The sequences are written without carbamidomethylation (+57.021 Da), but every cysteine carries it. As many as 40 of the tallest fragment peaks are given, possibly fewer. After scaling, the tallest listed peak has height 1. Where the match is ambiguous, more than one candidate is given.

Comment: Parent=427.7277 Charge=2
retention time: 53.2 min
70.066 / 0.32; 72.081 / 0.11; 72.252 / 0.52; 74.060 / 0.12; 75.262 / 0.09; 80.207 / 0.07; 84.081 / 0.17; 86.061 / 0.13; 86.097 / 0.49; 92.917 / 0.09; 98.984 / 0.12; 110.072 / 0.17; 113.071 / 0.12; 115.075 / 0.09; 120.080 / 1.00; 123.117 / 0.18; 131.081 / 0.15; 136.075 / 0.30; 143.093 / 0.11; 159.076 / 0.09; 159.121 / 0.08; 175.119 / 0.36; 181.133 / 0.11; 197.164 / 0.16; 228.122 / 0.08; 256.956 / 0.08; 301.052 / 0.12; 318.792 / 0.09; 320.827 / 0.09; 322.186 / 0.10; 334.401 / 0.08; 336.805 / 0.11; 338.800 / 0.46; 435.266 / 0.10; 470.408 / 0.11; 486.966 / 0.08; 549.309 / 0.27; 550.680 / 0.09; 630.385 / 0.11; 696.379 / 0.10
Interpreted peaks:
74.060 → imm(T)
86.097 → imm(L/I)
120.080 → imm(F)
131.081 → a2
159.076 → b2
175.119 → y1
322.186 → y2
435.266 → y3
549.309 → y4
696.379 → y5
Best hit: GTFNLFR
Reliability: 0.99
Calculated mass: 853.4446 Da; Precursor error: -4.4 ppm; Source protein: Putative Surface antigen D15 (NITMOv2_0725, A0A0K2G862); Residues: 81-87

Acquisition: Sample species: Nitrospira moscoviensis. Sample conditions: run type: fraction series; strain: M-1; genome: NZ_CP011801.1; material: cells; medium: NOB mineral salts medium with nitrite; setting: membrane bioreactor, steady state; extract: soluble protein fraction, high pH reversed-phase fractionated; fraction: high pH fraction 7. The protease used was trypsin. These spectra were measured on Q Exactive.